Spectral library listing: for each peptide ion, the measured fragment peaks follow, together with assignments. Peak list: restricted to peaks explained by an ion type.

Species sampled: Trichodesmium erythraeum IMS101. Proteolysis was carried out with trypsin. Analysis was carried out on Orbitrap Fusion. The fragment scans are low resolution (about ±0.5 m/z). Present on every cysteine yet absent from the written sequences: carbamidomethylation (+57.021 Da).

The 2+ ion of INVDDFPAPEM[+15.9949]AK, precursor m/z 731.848
[759.4, 100.00] <y7>;[591.3, 91.31] <y5>;[228.2, 70.07] <b2>;[760.4, 39.89] <y7 13C>
[906.5, 24.34] <y8>;[592.3, 20.21] <y5 13C>;[200.2, 20.12] <a2 or y2-H2O>;[211.1, 18.48] <b2-NH3>
[365.2, 16.36] <y3>;[1136.4, 12.90] <y10>;[425.2, 11.29] <b4-NH3>;[662.3, 8.97] <y6>
[414.2, 8.22] <a4>;[573.3, 7.88] <y5-H2O>;[129.1, 7.78] <y1-H2O>;[907.5, 7.39] <y8 13C>
Confidence: 99%